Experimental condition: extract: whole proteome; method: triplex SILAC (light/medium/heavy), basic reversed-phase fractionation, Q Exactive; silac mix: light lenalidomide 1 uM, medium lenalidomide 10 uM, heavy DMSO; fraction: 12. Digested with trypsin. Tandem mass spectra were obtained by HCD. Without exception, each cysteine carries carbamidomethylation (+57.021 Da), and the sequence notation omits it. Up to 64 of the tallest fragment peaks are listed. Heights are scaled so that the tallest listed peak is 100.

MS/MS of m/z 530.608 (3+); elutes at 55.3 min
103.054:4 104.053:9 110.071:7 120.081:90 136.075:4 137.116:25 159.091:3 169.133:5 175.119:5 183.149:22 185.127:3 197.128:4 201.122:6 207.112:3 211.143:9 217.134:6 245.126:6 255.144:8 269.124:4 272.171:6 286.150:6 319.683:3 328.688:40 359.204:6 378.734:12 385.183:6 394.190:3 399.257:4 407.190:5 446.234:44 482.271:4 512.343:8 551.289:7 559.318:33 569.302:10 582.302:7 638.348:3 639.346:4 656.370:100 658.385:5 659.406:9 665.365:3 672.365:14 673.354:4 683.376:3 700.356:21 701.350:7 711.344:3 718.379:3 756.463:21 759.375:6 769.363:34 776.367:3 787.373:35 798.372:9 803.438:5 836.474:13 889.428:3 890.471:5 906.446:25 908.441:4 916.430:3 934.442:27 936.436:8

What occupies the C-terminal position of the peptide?
Arginine (R)

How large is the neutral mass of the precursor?
Neutral mass = 3 × (m/z − 1.00728) = 1588.802 Da.

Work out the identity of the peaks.
175.119,y1 +R
272.171,y2 +P
359.204,y3 +S
446.234,y4 +S
559.318,y5 +L
656.370,y6 +P
328.688,y6++
803.438,y7 +F
890.471,y8 +S
286.150,b2 +ER
482.271,b4 +PV
569.302,b5 +S
787.373,b7 +MS
394.190,b7++
934.442,b8 +F
255.144,y2-NH3
639.346,y6-NH3
319.683,y6-H2O++
269.124,b2-NH3
551.289,b5-H2O
769.363,b7-H2O
385.183,b7-H2O++
916.430,b8-H2O
759.375,a7
906.446,a8
169.133,internal PV-CO
183.149,internal PL-CO
197.128,internal PV
201.122,internal LS
211.143,internal PL
217.134,internal FP-CO
245.126,internal FP
104.053,imm(M)
120.081,imm(F)

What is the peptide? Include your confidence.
{"ERPVSMSFPLSSPR": "near certain"}

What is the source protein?
FYVE, RhoGEF and PH domain-containing protein 5 (FGD5, Q6ZNL6), residues 1313 to 1326.

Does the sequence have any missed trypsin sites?
None were missed.

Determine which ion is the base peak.
The peak at m/z 656.370 is the ion y6, which here means the last 6 residues (PLSSPR), charge 1+.